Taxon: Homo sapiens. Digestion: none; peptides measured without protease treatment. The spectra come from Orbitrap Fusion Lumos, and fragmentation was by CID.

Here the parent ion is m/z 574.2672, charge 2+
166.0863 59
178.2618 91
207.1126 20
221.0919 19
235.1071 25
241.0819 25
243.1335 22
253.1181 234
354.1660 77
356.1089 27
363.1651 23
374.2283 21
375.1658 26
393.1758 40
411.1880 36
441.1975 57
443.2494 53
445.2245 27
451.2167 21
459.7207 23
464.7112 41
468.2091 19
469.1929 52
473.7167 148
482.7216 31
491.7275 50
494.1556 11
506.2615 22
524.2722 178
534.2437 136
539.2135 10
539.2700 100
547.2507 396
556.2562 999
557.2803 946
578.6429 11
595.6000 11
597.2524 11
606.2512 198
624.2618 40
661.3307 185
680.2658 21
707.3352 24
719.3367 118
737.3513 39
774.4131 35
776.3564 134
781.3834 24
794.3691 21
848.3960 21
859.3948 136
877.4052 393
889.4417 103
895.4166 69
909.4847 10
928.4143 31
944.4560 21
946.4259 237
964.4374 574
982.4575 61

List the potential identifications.
EEDLHLGTSF
Probability: 0.99

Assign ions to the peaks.
166.0863 y1 +F | 253.1181 y2 +S | 354.1660 y3 +T | 411.1880 y4 +G | 524.2722 y5 +L | 661.3307 y6 +H | 774.4131 y7 +L | 889.4417 y8 +D | 445.2245 y8^2 | 624.2618 b5 | 737.3513 b6 +L | 794.3691 b7 +G | 895.4166 b8 +T | 491.7275 b9^2 +S | 235.1071 y2-H2O | 393.1758 y4-H2O | 506.2615 y5-H2O | 241.0819 b2-H2O | 356.1089 b3-H2O | 469.1929 b4-H2O | 606.2512 b5-H2O | 719.3367 b6-H2O | 776.3564 b7-H2O | 877.4052 b8-H2O | 964.4374 b9-H2O | 482.7216 b9-H2O^2

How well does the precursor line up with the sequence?
Compared with the calculated m/z (574.2669), the error amounts to +0.5 ppm.

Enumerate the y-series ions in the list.
y1, y2, y3, y4, y5, y6, y7 and y8.

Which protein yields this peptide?
Splicing factor C9orf78 (C9orf78, Q9NZ63), residues 93 to 102.